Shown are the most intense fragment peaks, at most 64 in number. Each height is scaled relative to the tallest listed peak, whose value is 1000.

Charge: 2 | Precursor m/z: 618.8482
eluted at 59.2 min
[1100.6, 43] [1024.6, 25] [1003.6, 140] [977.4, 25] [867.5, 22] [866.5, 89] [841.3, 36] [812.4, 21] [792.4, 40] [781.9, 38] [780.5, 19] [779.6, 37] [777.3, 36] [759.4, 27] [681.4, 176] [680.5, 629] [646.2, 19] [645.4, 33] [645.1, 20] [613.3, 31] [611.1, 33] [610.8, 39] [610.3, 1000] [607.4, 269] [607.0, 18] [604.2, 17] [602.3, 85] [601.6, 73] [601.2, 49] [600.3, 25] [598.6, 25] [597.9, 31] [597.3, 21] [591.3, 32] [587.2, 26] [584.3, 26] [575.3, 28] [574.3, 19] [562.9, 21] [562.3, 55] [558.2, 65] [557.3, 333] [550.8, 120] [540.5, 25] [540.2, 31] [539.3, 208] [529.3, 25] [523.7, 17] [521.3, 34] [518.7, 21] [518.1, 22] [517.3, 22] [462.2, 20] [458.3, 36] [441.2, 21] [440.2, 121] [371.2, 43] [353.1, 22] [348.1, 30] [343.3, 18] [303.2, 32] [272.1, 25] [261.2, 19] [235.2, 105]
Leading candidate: LSASPTTLPPPR 0.75
Peak annotations:
[1100.6, 43](?) [1024.6, 25](?) [1003.6, 140](?) [977.4, 25](?) [867.5, 22](?) [866.5, 89](?) [841.3, 36](?) [812.4, 21](?) [792.4, 40](?) [781.9, 38](?) [780.5, 19](?) [779.6, 37](?) [777.3, 36](?) [759.4, 27](?) [681.4, 176](y6 isotope) [680.5, 629](y6) [646.2, 19](?) [645.4, 33](?) [645.1, 20](?) [613.3, 31](?) [611.1, 33](?) [610.8, 39](?) [610.3, 1000](precursor-18(2+)) [607.4, 269](?) [607.0, 18](?) [604.2, 17](?) [602.3, 85](?) [601.6, 73](?) [601.2, 49](?) [600.3, 25](?) [598.6, 25](?) [597.9, 31](?) [597.3, 21](?) [591.3, 32](?) [587.2, 26](?) [584.3, 26](?) [575.3, 28](?) [574.3, 19](?) [562.9, 21](?) [562.3, 55](?) [558.2, 65](b6 isotope) [557.3, 333](b6) [550.8, 120](?) [540.5, 25](?) [540.2, 31](b6-18 isotope) [539.3, 208](b6-18) [529.3, 25](?) [523.7, 17](?) [521.3, 34](?) [518.7, 21](?) [518.1, 22](?) [517.3, 22](?) [462.2, 20](?) [458.3, 36](?) [441.2, 21](?) [440.2, 121](y8(2+)) [371.2, 43](?) [353.1, 22](?) [348.1, 30](?) [343.3, 18](?) [303.2, 32](?) [272.1, 25](?) [261.2, 19](?) [235.2, 105](?)

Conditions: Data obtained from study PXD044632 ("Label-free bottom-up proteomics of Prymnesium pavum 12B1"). The biological material was derived from Prymnesium parvum. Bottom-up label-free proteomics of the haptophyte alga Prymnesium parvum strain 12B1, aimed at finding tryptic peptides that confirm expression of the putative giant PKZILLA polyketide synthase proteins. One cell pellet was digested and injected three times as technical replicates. The sample: strain: 12B1; material: lyophilized cell pellet; extract: tryptic peptides (urea/SDS lysate). enzyme=trypsin. MS/MS on Orbitrap Fusion, fragmentation by CID. Fragment masses are of low resolution, good to about 0.5 m/z.